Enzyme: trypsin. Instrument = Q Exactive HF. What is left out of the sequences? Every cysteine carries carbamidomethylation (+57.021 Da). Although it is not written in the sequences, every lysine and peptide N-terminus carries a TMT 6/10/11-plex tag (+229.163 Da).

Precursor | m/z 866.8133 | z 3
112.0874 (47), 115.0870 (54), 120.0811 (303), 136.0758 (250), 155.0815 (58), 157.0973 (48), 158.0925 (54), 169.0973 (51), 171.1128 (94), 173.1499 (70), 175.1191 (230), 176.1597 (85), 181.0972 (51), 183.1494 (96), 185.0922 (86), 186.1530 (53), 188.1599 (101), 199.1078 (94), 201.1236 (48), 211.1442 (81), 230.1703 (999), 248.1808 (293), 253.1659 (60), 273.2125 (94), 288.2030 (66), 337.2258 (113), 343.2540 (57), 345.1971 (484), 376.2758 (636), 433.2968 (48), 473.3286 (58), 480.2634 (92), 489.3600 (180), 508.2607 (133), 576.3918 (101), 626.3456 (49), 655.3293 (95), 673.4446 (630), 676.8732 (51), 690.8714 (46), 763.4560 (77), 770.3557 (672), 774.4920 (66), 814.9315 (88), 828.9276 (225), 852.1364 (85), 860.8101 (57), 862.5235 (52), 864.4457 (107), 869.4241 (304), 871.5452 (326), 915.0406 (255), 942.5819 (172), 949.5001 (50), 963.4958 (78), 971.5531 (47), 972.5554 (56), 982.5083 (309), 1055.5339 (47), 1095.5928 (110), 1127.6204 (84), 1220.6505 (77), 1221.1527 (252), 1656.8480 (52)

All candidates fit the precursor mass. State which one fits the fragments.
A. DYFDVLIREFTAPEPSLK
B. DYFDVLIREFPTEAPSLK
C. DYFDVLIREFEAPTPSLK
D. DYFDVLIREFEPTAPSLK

The answer is C. How many b and y ions match? 20 for A, 19 for B, 25 for C and 22 for D.

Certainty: secure
Ion assignments:
112.0874,immonium R-NH3
120.0811,immonium F
136.0758,immonium Y
157.0973,internal PS-CO
169.0973,internal AP
171.1128,internal PT-CO
181.0972,internal PT-H2O
185.0922,internal PS
199.1078,internal PT
201.1236,internal SL
230.1703,intact tag
337.2258,y4^2
345.1971,b1
376.2758,y1
480.2634,a2
489.3600,y2
508.2607,b2
576.3918,y3
626.3456,b8^2
655.3293,b3
673.4446,y4
690.8714,b9^2
770.3557,b4
774.4920,y5
828.9276,b11^2
860.8101,p-H2O^3
864.4457,b12^2
869.4241,b5
871.5452,y6
915.0406,y14^2
942.5819,y7
963.4958,b14^2
972.5554,y15^2
982.5083,b6
1055.5339,b16^2
1095.5928,b7
1127.6204,y17^2
1656.8480,b11